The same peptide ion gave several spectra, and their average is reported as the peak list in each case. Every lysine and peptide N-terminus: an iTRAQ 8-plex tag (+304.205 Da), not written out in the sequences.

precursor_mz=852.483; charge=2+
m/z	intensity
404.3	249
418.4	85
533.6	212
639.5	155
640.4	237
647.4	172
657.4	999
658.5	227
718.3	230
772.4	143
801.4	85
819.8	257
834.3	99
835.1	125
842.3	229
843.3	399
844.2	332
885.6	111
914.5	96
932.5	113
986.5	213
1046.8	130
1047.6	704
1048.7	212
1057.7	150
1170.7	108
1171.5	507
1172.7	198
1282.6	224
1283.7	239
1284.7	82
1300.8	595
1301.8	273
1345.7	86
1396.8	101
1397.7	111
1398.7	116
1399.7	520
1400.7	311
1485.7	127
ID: VENATIDQLGIAR (confidence 99%)
Modifications: only the fixed ones
Elemental formula: C66[13C]7H126N21[15N]O24
Calculated monoisotopic mass: 1702.9521 Da
Explained intensity: 71%
Backbone bonds with an ion: 8 of 12
Order taken from the database: Q8-G10, I11-R13
Annotation:
404.3 → b1
533.6 → b2
640.4 → y6-NH3
647.4 → b3
657.4 → y6
658.5 → y6+i
718.3 → b4
772.4 → y7
801.4 → b5-H2O
843.3 → p-H2O(2+)
885.6 → y8
914.5 → b6-H2O
932.5 → b6
986.5 → y9
1047.6 → b7
1048.7 → b7+i
1057.7 → y10
1171.5 → y11
1172.7 → y11+i
1282.6 → y12-H2O
1283.7 → y12-NH3
1284.7 → y12-NH3+i
1300.8 → y12
1301.8 → y12+i
1345.7 → b10

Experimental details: The sample derives from Arabidopsis thaliana. Method used for fragmentation: CID. The fragment scans are low resolution (about ±0.5 m/z).